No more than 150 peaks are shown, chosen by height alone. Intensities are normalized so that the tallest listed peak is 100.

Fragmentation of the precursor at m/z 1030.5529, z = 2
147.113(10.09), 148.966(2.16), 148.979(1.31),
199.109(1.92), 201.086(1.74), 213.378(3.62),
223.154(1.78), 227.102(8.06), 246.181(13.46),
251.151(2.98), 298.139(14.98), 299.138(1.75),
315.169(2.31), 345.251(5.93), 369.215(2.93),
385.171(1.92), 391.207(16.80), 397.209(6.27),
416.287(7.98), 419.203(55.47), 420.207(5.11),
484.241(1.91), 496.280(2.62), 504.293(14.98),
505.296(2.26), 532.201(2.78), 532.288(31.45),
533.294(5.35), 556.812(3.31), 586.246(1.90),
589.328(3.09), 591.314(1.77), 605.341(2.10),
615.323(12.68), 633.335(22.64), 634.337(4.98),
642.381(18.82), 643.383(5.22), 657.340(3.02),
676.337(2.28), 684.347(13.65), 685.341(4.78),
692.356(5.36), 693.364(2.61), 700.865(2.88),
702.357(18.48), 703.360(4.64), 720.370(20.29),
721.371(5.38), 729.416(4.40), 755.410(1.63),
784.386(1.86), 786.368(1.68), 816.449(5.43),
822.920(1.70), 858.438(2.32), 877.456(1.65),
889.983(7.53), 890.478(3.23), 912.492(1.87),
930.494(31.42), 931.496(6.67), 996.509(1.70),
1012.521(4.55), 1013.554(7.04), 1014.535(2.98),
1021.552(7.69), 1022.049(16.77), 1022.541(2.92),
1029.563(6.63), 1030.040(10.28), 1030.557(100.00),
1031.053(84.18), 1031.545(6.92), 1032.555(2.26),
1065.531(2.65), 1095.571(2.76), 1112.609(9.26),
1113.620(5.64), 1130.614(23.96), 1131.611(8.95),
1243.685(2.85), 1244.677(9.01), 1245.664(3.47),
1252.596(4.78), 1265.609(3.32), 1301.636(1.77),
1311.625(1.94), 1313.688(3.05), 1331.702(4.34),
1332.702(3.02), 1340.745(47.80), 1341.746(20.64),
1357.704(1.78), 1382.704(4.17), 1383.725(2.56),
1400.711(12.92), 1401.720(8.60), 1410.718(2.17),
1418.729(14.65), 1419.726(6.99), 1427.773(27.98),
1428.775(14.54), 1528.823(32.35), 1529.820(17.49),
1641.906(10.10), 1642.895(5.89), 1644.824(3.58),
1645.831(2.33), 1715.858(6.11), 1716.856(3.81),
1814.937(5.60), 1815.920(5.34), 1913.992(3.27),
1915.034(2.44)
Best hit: (pyro)-QGIHLTSPITVNSSPEAVVK [99%]
PTMs: cyclisation to pyroglutamate on the N-terminus | Intensity explained: 87% | Backbone bonds with an ion: 15 of 19 | Observed mass: 2059.091 Da
Labelled peaks: y1 (147.113) | int(PE-CO) (199.109) | int(EA) (201.086) | int(IH-CO) (223.154) | int(PE) (227.102) | y2 (246.181) | int(IH) (251.151) | int(PEA) (298.139) | int(TVN) (315.169) | y3 (345.251) | int(SPEA) (385.171) | a4 (391.207) | int(PEAV) (397.209) | y4 (416.287) | b4 (419.203) | b4 isotope (420.207) | int(PEAVV) (496.280) | a5 (504.293) | a5 isotope (505.296) | b5 (532.288) | b5 isotope (533.294) | b11-H2O²⁺ (556.812) | a6 (605.341) | b6-H2O (615.323) | b6 (633.335) | b6 isotope (634.337) | y6 (642.381) | y6 isotope (643.383) | b13-H2O²⁺ (657.340) | b14-H2O²⁺ (700.865) | b7-H2O (702.357) | b7-H2O isotope (703.360) | b7 (720.370) | b7 isotope (721.371) | y7 (729.416) | y8 (816.449) | b16²⁺ (822.920) | b17²⁺ (858.438) | y17²⁺ (889.983) | y17²⁺ isotope (890.478) | b9-H2O (912.492) | b9 (930.494) | b9 isotope (931.496) | y10-NH3 (1012.521) | b10-H2O (1013.554) | b10-NH3 (1014.535) | p-H2O²⁺ (1021.552) | p-NH3²⁺ (1022.049) | p²⁺ (1030.557) | p²⁺ isotope (1031.053) | b11-H2O (1112.609) | b11-H2O isotope (1113.620) | b11 (1130.614) | b11 isotope (1131.611) | y12 (1243.685) | b12 (1244.677) | b13-H2O (1313.688) | b13 (1331.702) | b13 isotope (1332.702) | y13 (1340.745) | y13 isotope (1341.746) | b14-H2O (1400.711) | b14-H2O isotope (1401.720) | b14 (1418.729) | b14 isotope (1419.726) | y14 (1427.773) | y14 isotope (1428.775) | y15 (1528.823) | y15 isotope (1529.820) | y16 (1641.906) | b16 (1644.824) | b16 isotope (1645.831) | b17 (1715.858) | b17 isotope (1716.856) | b18 (1814.937) | b19 (1913.992)

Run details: Taxonomy: Maribacter sp. MAR_2009_72. Conditions of this sample: strain: MAR_2009_72 (DSM 29384); material: cells; medium: HaHa_100V with 0.3 g/L casamino acids; treatment: galactose; dose: 2 g/L; time: harvest at OD600 0.25. Protease used: trypsin. Instrument: Q Exactive HF, HCD.